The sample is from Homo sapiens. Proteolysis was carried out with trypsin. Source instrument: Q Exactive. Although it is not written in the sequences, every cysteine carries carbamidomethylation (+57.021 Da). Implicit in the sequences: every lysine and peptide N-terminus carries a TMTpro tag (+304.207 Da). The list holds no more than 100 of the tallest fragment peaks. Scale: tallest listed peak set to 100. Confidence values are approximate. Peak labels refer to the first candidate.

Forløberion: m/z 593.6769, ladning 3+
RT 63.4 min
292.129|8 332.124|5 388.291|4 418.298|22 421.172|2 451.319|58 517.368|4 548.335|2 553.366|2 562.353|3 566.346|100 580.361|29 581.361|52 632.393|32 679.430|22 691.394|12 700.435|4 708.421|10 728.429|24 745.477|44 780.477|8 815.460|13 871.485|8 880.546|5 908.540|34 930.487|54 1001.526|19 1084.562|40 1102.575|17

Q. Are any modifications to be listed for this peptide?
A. None to report.

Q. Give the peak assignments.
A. 451.32 = y1 | 580.36 = y2 | 708.42 = y3 | 871.49 = y4 | 418.30 = b1 | 517.37 = b2 | 632.39 = b3 | 745.48 = b4 | 908.54 = b5 | 562.35 = y2-H2O | 691.39 = y3-NH3 | 880.55 = a5 | 292.13 = int YQ | 421.17 = int YQE

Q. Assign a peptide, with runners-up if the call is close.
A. LVDLYYQEK (prob. 99%)
Likely also present: LYFSDATLDK, 3+, precursor 594.34. Ions: 566.35 = y2 | 581.36 = b2 | 679.43 = y3 | 728.43 = b3 | 780.48 = y4 | 815.46 = b4 | 930.49 = b5 | 1001.53 = b6 | 1102.58 = b7